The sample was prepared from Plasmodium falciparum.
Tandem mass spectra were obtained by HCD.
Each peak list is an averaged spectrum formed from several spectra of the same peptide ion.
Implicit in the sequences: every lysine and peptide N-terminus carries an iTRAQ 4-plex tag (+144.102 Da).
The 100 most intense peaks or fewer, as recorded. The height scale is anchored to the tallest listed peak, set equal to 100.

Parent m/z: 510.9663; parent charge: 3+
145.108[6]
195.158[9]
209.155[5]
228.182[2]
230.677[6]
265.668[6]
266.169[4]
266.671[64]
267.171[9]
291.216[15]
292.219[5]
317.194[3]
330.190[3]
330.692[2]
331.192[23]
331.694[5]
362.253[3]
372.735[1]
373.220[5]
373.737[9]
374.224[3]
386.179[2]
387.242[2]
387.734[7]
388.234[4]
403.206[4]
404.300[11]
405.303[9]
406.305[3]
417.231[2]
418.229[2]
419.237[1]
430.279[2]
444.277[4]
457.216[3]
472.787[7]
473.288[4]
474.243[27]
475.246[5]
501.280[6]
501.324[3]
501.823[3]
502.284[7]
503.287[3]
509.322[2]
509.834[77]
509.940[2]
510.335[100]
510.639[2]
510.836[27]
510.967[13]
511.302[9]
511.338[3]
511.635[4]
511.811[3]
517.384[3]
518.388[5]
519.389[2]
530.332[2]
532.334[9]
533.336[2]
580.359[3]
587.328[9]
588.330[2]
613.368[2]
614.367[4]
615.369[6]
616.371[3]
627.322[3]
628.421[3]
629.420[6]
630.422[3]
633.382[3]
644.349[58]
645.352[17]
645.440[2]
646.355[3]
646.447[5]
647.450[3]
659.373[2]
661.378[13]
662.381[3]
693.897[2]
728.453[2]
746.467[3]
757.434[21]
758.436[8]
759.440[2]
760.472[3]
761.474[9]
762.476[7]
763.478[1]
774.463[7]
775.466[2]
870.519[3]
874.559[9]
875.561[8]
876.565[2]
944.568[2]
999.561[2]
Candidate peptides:
  KDEILGIANNR (very strong)
Theoretical neutral mass: 1529.8769 Da | Explained intensity: 46% | Bonds covered: 8 of 10 | Order not shown by the fragments: N9-R11
Identified fragments:
- 145.11: cleaved tag
- 209.16: b1++
- 266.67: b2++
- 267.17: b2++ M+1
- 331.19: b3++
- 331.69: b3++ M+1
- 386.18: y3-NH3
- 387.73: b4++
- 388.23: b4++ M+1
- 403.21: y3
- 444.28: b5++
- 457.22: y4-NH3
- 472.79: b6++
- 473.29: b6++ M+1
- 474.24: y4
- 475.25: y4 M+1
- 510.97: precursor+++
- 511.30: precursor+++ M+1
- 511.64: precursor+++ M+2
- 532.33: b2
- 533.34: b2 M+1
- 587.33: y5
- 588.33: y5 M+1
- 627.32: y6-NH3
- 633.38: a3
- 644.35: y6
- 645.35: y6 M+1
- 646.36: y6 M+2
- 661.38: b3
- 662.38: b3 M+1
- 746.47: a4
- 757.43: y7
- 758.44: y7 M+1
- 759.44: y7 M+2
- 774.46: b4
- 775.47: b4 M+1
- 870.52: y8
- 944.57: b6
- 999.56: y9